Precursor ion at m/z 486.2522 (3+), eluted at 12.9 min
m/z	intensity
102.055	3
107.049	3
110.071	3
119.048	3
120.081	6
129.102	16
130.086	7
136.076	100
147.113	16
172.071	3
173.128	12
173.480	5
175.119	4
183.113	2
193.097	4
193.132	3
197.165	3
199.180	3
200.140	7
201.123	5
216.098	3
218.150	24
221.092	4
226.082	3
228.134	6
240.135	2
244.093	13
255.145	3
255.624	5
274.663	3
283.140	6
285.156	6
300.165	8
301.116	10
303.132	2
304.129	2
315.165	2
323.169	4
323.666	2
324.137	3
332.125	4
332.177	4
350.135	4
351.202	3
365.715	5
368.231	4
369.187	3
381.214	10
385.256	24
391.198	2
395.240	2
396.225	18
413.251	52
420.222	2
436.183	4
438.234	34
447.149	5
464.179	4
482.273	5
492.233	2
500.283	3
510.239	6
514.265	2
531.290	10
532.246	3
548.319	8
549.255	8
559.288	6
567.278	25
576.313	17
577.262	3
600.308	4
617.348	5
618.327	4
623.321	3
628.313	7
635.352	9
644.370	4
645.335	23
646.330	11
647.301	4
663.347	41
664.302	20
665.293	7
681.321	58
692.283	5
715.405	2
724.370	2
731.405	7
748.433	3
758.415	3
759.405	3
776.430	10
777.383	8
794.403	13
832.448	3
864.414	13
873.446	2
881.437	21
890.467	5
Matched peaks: y1 +K 147.113; y2 +A 218.150; y3 +Y 381.214; y4 +G 438.234; y5 +E 567.278; y6 +N 681.321; y7 +L 794.403; y8 +S 881.437; b3 +KGN 300.165; b4 +I 413.251; b5 +Y 576.313; b6 +S 663.347; b6++ 332.177; b7 +L 776.430; b8 +N 890.467; y1-H2O 129.102; y1-NH3 130.086; y2-H2O 200.140; y2-NH3 201.123; y4-H2O 420.222; y7-NH3 777.383; y8-NH3 864.414; b3-NH3 283.140; b4-H2O 395.240; b4-NH3 396.225; b5-NH3 559.288; b6-H2O 645.335; b6-H2O++ 323.169; b6-NH3++ 323.666; b7-H2O 758.415; b7-NH3 759.405; b8-NH3 873.446; a4 385.256; a5 548.319; a6 635.352; a7 748.433; internal GN 172.071; internal GY-CO 193.097; internal NE-CO 216.098; internal GY 221.092; internal NE-H2O 226.082; internal NI 228.134; internal NE 244.093; internal GNI 285.156; internal NEG 301.116; internal SLN 315.165; internal EGY-H2O 332.125; internal EGY 350.135; internal NIY 391.198; internal NEGY 464.179; immonium E 102.055; immonium Y 136.076
Proposed sequence: KGNIYSLNEGYAK [almost certain]
Modifications: none
Calculated monoisotopic mass: 1455.7358 Da
Precursor mass error: -0.7 ppm
Matched intensity: 76%
Backbone bonds with an ion: 10 of 12
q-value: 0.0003
Precursor neutral mass: 1455.735 Da

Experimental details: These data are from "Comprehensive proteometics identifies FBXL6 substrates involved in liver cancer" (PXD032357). Sample origin: Mus musculus. The sample: material: liver tissue; health: normal tissue. Peptides were produced with trypsin as the protease. Acquired on Orbitrap Fusion with HCD.